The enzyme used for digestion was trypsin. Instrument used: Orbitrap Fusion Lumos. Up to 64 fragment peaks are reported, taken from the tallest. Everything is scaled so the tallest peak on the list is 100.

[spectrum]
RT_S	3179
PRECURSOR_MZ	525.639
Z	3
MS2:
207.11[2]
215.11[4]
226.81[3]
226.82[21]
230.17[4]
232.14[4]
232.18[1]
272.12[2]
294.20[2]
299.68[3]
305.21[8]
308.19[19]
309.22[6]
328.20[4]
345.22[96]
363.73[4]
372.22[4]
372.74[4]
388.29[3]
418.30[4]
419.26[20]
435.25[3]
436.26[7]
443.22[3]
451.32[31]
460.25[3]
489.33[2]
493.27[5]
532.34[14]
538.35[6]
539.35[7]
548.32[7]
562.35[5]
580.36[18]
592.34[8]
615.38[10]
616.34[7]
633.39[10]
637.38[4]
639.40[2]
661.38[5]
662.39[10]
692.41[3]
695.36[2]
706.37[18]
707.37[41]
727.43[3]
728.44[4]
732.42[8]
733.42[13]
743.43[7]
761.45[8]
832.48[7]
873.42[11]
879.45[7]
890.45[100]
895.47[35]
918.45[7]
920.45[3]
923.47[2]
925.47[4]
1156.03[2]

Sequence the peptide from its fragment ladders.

The precursor at m/z 525.639, charge 3+, has a neutral mass of 1573.895 Da.

y series (read from the C-terminus; start 19.018, water plus a proton):
y1 451.32: +432.30 = K(+304.21)
y2 580.36: +129.04 = E
y3 743.43: +163.07 = Y
Delta mass, final y ion to intact peptide (MH+): 831.47 = a stretch of undetermined residues

b series, read from the N-terminus, starting from a proton (1.007):
b1 419.26: +418.25 = N with the terminal +304.21
b2 532.34: +113.08 = L/I
b3 633.39: +101.05 = T
b4 761.45: +128.06 = Q
b5 832.48: +71.03 = A
From: last b ion; to: whole peptide (MH+ - H2O); difference: 724.41 = a stretch of undetermined residues

The peptide assignment is (+304.21)-NLTQAYEK(+304.21), for which the calculated mass is 1573.896 Da. The steps do not tell L from I, so the letters chosen there are not shown by the ladders.

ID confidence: near certain, 99%
Fragment assignments: 305.21 is tag ion, 419.26 is b1, 451.32 is y1, 532.34 is b2, 562.35 is y2-H2O, 580.36 is y2, 615.38 is b3-H2O, 633.39 is b3, 743.43 is y3, 761.45 is b4, 832.48 is b5